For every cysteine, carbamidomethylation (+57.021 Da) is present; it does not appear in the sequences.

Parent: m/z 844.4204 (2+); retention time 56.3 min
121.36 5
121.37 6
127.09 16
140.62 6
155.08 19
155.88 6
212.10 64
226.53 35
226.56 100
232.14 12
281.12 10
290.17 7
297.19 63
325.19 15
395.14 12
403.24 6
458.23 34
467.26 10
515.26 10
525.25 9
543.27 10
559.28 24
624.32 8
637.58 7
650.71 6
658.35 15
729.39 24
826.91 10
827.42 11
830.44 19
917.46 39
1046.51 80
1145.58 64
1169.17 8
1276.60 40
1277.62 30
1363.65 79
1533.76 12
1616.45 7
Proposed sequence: GPGLSMVESTAVTPEGR - 99%
Monoisotopic mass: 1686.8247 Da; Error: +0.9 ppm; Matched intensity: 70%; Bonds covered: 13 of 16; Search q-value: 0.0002
Labelled peaks:
  127.09 a2
  155.08 b2
  212.10 b3
  232.14 y2
  297.19 a4
  325.19 b4
  458.23 y4
  515.26 a6
  525.25 b6-H2O
  543.27 b6
  559.28 y5
  624.32 b7-H2O
  658.35 y6
  729.39 y7
  830.44 y8
  917.46 y9
  1046.51 y10
  1145.58 y11
  1276.60 y12
  1363.65 y13
  1533.76 y15

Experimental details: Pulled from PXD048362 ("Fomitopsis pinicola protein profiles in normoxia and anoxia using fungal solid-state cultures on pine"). Origin (species): Fomitopsis pinicola. The protein sample was treated with trypsin for digestion. MS used: Orbitrap Exploris 480.